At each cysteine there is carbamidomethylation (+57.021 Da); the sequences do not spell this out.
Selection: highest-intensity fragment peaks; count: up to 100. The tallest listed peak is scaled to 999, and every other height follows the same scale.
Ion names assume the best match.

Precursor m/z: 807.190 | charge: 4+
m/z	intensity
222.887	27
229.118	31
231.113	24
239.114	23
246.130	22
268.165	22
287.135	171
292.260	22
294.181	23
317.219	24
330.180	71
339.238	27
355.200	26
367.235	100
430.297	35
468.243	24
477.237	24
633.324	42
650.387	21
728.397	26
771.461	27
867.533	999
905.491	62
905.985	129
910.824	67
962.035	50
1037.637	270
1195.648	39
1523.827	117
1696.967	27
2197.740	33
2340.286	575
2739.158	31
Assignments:
287.135: b3
905.985: y18(2+) isotope
1523.827: y15
905.491: y18(2+)
962.035: y19(2+)
1195.648: b24-17(2+)
430.297: y4
317.219: y3
Candidate: ANTPIGVLADTHLLSQAPPRLLAGGCGDLVAK - 60%
Precursor neutral mass: 3224.731 Da

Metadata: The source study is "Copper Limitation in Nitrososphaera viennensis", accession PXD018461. Derived from Nitrososphaera viennensis EN76. The digest was prepared with trypsin. The spectra were recorded on Q Exactive Plus. The software merged each recognised isotope cluster into one peak at charge 1.